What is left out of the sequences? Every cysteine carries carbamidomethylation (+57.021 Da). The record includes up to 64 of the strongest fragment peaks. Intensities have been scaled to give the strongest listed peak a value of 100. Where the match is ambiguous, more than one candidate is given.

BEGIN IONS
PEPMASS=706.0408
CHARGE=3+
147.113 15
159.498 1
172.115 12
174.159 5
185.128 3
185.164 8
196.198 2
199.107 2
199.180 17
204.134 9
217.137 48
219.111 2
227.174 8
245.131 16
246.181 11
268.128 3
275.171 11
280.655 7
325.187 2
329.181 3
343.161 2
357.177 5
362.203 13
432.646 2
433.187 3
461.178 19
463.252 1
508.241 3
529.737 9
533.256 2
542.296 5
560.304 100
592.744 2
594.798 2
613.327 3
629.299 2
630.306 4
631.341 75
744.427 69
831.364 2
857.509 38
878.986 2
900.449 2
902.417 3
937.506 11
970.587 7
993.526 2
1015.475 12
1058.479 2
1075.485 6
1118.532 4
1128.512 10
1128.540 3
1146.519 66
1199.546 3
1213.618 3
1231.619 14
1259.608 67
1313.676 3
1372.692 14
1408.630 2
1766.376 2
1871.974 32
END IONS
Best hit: MLDSVDRGNSALIIAPTSAGK
Chance of being right: 0.99
PTMs: none
Calculated mass: 2115.0994 Da
Precursor error: +0.6 ppm
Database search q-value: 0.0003
Organism: Caenorhabditis elegans
Observed mass: 2115.101 Da
Peak labels: 147.113 y1 | 204.134 y2 | 275.171 y3 | 362.203 y4 | 463.252 y5 | 560.304 y6 | 280.655 y6++ | 631.341 y7 | 744.427 y8 | 857.509 y9 | 970.587 y10 | 878.986 y18++ | 1871.974 y19 | 245.131 b2 | 1075.485 b10 | 1146.519 b11 | 1259.608 b12 | 630.306 b12++ | 1372.692 b13 | 542.296 y6-H2O | 613.327 y7-H2O | 529.737 b10-NH3++ | 1128.512 b11-H2O | 217.137 a2 | 1118.532 a11 | 185.128 int(AL) | 199.107 int(PT) | 199.180 int(LI-CO) | 227.174 int(LI) | 357.177 int(APTS)

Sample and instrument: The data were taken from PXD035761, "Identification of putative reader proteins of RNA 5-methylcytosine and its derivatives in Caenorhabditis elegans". Sample origin: Caenorhabditis elegans. Recorded for this sample: material: whole worm lysate, RNA bait pulldown; time: gravid adult; medium: NGM plates with E. coli HB101. Enzyme used for proteolysis: trypsin. The spectra were recorded on Q Exactive. Peaks come from MaxQuant's processed lists, in which most multiply charged fragments are given as 1+.